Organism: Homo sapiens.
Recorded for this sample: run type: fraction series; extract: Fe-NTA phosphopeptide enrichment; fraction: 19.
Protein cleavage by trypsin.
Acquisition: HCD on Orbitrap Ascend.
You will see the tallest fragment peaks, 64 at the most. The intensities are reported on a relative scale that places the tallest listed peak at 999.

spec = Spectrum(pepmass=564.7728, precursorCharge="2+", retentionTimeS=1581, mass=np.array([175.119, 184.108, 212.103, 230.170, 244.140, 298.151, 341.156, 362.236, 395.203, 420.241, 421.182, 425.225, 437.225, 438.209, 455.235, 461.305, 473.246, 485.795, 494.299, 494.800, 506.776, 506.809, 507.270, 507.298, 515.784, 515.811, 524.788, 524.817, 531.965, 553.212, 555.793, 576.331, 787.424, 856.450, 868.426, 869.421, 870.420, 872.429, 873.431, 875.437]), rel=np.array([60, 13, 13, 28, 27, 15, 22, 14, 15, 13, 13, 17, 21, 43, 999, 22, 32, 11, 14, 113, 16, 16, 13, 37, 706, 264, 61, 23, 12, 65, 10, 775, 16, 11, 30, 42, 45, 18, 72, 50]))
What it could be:
- [+304.2071]-GVDPNS[+79.9663]R	0.95
Molecular formula: C37[13C]7H75N12[15N]2O18P; Calculated monoisotopic mass: 1127.5297 Da; Matched intensity: 72%; Bonds covered: 5 of 6; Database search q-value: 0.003; Protein match: Jupiter microtubule associated homolog 1 (JPT1, Q9UK76); Protein's organism: Homo sapiens; Measured neutral mass: 1127.531 Da
Ion assignments: 175.119 (y1), 184.108 (int(PN-CO)), 212.103 (int(PN)), 244.140 (y2-H3PO4), 362.236 (b1), 455.235 (y4-H3PO4), 461.305 (b2), 515.784 (precursor-H3PO4^2+), 553.212 (y4), 576.331 (b3), 787.424 (b5), 856.450 (b6-H3PO4)